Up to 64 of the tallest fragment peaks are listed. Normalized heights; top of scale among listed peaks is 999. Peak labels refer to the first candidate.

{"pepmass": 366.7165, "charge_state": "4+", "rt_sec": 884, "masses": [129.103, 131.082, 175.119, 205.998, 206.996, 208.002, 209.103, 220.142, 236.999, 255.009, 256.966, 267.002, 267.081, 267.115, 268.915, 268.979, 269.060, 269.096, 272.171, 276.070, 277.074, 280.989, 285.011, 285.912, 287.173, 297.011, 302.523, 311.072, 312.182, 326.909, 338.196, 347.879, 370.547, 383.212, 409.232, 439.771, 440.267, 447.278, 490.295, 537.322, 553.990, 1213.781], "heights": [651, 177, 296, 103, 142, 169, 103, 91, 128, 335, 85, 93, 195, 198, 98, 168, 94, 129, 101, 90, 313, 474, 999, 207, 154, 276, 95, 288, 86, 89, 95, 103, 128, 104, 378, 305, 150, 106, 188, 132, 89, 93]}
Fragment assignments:
175.12,y1
287.17,b3
312.18,y2
409.23,y3
439.77,y8²⁺
490.30,y9²⁺
537.32,y4
Proposed sequence: KSAPTTGGVKKPHR
Probability: 0.99
Not ruled out: none found
Precursor error: +0.0 ppm
Matched intensity: 19%
Bonds covered: 7 of 13
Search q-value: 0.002
Stretches of unproven order: K1-A3, P4-T5, G7-K10

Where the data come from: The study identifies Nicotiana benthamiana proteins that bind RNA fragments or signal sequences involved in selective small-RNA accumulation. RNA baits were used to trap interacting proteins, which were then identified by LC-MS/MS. Sample details: organism: Nicotiana benthamiana. Peptides were generated by digestion with trypsin. Mass spectrometer Orbitrap Exploris 480, fragmentation HCD.